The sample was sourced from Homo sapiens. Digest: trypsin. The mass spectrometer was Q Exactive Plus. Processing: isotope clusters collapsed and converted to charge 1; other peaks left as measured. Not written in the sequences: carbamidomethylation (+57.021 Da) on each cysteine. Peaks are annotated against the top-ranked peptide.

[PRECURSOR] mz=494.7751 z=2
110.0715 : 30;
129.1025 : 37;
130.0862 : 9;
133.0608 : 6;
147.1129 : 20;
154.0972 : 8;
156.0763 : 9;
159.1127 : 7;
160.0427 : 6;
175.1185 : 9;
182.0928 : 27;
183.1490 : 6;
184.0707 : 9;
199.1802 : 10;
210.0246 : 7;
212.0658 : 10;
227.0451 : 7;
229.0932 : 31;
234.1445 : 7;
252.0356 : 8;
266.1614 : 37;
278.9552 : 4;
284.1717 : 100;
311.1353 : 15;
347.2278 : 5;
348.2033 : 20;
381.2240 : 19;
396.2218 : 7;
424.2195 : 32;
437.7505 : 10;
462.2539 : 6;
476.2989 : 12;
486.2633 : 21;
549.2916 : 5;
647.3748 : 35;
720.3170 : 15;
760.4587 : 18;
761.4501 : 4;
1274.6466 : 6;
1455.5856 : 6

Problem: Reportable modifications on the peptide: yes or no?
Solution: No modification to report.

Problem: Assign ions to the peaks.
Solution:
ion	m/z
y1-H2O	129.1025
y6	647.3748
b2	229.0932
parent-NH3^2	486.2633
y1	147.1129
y7	760.4587
y8^2	437.7505
b2-NH3	212.0658
y1-NH3	130.0862
y2	234.1445
y4	462.2539
y3	347.2278

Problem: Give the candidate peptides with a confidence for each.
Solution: NNIGKDLSK
Confidence: 0.99